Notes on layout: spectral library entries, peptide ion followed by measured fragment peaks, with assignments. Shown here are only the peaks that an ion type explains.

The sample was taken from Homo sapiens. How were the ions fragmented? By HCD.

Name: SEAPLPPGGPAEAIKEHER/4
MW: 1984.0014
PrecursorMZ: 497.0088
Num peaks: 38
141.103 16 internal AP-CO
155.082 18 internal PG
169.098 24 internal AP
175.120 44 y1
183.150 36 internal PL-CO
189.088 33 a2
201.088 14 internal EA
211.145 19 internal PL
212.103 16 internal PGG
217.083 52 b2
249.099 15 internal EH-H2O
267.111 9 internal EH
272.126 13 internal AEA
282.182 12 internal APL
288.120 42 b3
298.141 12 internal EAP
309.158 9 internal PPGG
367.162 14 b4-H2O
369.176 10 internal PAEA
380.194 15 internal PGGPA
385.173 36 b4
441.222 39 y3
464.244 23 y13 3+
480.248 18 b5-H2O
509.239 9 internal PGGPAE
570.266 55 y4
590.313 33 y10 2+
618.824 16 y11 2+
619.323 17 y11 2+ 13C
647.334 38 y12 2+
686.852 10 y13-H2O 2+
687.351 10 y13-NH3 2+
695.860 100 y13 2+
698.362 57 y5
744.387 28 y14 2+
811.447 33 y6
882.485 53 y7
1011.534 20 y8
Reliability: 99%

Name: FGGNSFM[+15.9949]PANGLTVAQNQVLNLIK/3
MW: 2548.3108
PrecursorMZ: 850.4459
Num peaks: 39
120.081 40 F immonium
129.102 40 y1-H2O
130.086 72 y1-NH3
147.113 95 y1
173.128 23 internal TV-CO
200.103 22 internal AQ
200.139 13 internal QV-CO
201.123 18 internal TV
205.097 21 b2
228.134 51 internal QV
243.109 24 internal QN
260.197 55 y2
283.139 25 internal PAN
340.162 31 internal PANG
341.218 44 internal QVL
342.176 18 internal NQV
373.281 39 y3
376.162 22 b4
463.195 16 b5
470.295 17 y4-NH3
487.324 100 y4
600.407 89 y5
693.297 36 b7-CH4SO
699.477 52 y6
739.283 30 b7-H2O
740.274 65 b7-NH3
757.297 43 b7
827.535 26 y7
941.576 73 y8
1039.433 14 b10
1052.609 36 y9-NH3
1069.636 41 y9
1079.429 12 b11-NH3
1096.449 15 b11
1123.652 18 y10-NH3
1140.673 64 y10
1239.741 13 y11
1292.567 25 b13-H2O
1340.781 13 y12
Reliability: 99%

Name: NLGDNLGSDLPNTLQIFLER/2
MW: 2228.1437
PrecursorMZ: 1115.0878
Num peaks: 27
175.119 18 y1
200.139 8 a2
228.134 14 b2
304.161 9 y2
400.181 7 b4
417.243 12 y3
497.199 10 b5-NH3
514.221 4 b5
564.317 21 y4
610.280 17 b6-NH3
627.312 7 b6
677.394 15 y5
805.457 13 y6
886.387 4 b9
918.535 7 y7
982.452 11 b10-NH3
1133.633 4 y9
1213.648 8 y10-NH3
1230.684 100 y10
1343.775 22 y11
1458.777 11 y12
1545.833 12 y13
1584.807 14 y14-H2O
1585.797 18 y14-NH3
1602.850 33 y14
1603.844 35 y14 13C
1715.929 4 y15
Reliability: 90%